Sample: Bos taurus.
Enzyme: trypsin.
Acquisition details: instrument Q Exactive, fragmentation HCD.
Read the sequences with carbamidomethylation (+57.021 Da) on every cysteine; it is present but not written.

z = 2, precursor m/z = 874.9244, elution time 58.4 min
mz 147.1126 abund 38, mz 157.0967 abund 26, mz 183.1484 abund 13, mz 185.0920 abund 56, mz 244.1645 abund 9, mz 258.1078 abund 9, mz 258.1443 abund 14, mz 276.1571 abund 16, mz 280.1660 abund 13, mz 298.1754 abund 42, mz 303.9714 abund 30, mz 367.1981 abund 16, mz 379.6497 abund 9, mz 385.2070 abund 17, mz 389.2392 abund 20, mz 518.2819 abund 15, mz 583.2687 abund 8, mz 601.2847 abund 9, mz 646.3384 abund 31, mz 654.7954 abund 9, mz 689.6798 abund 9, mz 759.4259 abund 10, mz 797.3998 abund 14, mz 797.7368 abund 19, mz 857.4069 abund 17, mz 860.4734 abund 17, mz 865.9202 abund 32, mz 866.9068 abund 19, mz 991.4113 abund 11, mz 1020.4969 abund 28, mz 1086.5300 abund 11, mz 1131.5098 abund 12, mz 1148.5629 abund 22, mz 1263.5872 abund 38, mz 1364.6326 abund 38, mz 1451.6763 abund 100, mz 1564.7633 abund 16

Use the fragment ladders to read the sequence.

The precursor at m/z 874.9244 with charge 2+ has a neutral mass of 1747.834 Da.

y ions in order from the C-terminus, measured from water plus a proton (19.018):
y1 147.1126: +128.0948 = K
y2 276.1571: +129.0445 = E
y3 389.2392: +113.0821 = L/I
y4 518.2819: +129.0427 = E
y5 646.3384: +128.0565 = Q
y6 759.4259: +113.0875 = L/I
y7 860.4734: +101.0475 = T
y8 1020.4969: +160.0235 = C(+57.02)
y9 1148.5629: +128.0660 = Q
y10 1263.5872: +115.0243 = D
y11 1364.6326: +101.0454 = T
y12 1451.6763: +87.0437 = S
y13 1564.7633: +113.0870 = L/I
Between the last y ion and the whole peptide (MH+): 184.08 = a gap consistent with P + S

b series, N-terminal end first, starting from the mass of a proton (1.007):
b2 185.0920: +184.0847 = a gap consistent with P + S
b3 298.1754: +113.0834 = L/I
b4 385.2070: +87.0316 = S
b6 601.2847: +216.0777 = a gap consistent with D + T, or E + S

What the steps support is {184.0847}LSTDQCTLQELEK; they leave the rest open. Mass does not tell L from I, so L stands for either.

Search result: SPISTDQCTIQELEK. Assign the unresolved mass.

- SP: calculated 184.085, observed 184.0847
Whole peptide: calculated 1747.830 Da, measured 1747.834.

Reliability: secure, 99%
Interpreted peaks:
147.11 y1
276.16 y2
389.24 y3
518.28 y4
646.34 y5
759.43 y6
860.47 y7
1020.50 y8
1148.56 y9
1263.59 y10
1364.63 y11
1451.68 y12
1564.76 y13
185.09 b2
298.18 b3
385.21 b4
601.28 b6
258.14 y2-H2O
280.17 b3-H2O
367.20 b4-H2O
583.27 b6-H2O
157.10 a2
865.92 prec-H2O++
258.11 internal-QE